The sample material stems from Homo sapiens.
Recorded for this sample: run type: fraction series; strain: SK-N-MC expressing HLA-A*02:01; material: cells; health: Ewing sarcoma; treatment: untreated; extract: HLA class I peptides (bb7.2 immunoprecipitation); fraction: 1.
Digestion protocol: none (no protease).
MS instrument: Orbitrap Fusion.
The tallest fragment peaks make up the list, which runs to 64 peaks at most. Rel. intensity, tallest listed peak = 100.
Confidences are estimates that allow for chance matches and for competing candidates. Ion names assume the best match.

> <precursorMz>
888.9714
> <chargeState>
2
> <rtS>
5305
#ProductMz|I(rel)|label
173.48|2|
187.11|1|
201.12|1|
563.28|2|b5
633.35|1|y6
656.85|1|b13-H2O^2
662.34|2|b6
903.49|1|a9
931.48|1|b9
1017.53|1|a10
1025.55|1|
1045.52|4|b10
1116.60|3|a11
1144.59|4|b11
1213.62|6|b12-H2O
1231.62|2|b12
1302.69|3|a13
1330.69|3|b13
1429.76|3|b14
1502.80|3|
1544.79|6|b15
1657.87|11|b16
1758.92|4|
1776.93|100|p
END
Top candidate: GMAFRVPTANVSVVDLT, probability 0.99
Molecular formula: C78H129N21O24S | Monoisotopic mass: 1775.9240 Da | Mass error: +2.4 ppm | Bond coverage: 10 of 16 | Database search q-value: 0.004 | Species: Homo sapiens | Measured neutral mass: 1775.928 Da